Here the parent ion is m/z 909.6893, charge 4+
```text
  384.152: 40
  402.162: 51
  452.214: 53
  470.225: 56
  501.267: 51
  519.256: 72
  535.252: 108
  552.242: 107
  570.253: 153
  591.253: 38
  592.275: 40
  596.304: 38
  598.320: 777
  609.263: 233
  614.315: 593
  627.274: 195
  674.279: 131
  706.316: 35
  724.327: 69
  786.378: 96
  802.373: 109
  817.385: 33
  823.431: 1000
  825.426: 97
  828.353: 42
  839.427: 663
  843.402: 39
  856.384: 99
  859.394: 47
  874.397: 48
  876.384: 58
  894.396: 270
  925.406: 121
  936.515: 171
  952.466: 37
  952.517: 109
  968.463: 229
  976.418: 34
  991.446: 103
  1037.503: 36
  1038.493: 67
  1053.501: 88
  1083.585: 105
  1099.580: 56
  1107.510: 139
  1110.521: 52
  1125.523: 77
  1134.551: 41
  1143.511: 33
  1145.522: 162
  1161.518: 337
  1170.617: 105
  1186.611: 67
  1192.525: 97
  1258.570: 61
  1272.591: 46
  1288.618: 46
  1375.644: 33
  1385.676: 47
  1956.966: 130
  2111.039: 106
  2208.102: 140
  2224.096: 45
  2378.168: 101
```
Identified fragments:
* 501.27 = y4
* 598.32 = y5 +P
* 823.43 = y7 +PQ
* 936.52 = y8 +L
* 1083.59 = y9 +F
* 1170.62 = y10 +S
* 1956.97 = y18
* 2224.10 = y21 +PP[+15.9949]G
* 2378.17 = y23 +PG
* 402.16 = b5
* 570.25 = b7 +PA
* 627.27 = b8 +G
* 724.33 = b9 +P
* 894.40 = b11 +P[+15.9949]G
* 991.45 = b12 +P
* 1161.52 = b14 +P[+15.9949]G
* 1258.57 = b15 +P
* 384.15 = b5-H2O
* 552.24 = b7-H2O
* 609.26 = b8-H2O
* 706.32 = b9-H2O
* 876.38 = b11-H2O
* 1143.51 = b14-H2O
* 452.21 = int. PPQE
* 519.26 = int. PP[+15.9949]GPPG
* 535.25 = int. PP[+15.9949]GPP[+15.9949]G
Candidate: TGDAGPAGPP[+15.9949]GPP[+15.9949]GPPGPP[+15.9949]GPPSGGYDLSFLPQPPQEK
Conf.: 35%
Also possible: none

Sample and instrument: Experimental condition: material: bone; setting: modern reference specimen. Digested with trypsin. Instrument | Orbitrap Exploris 480.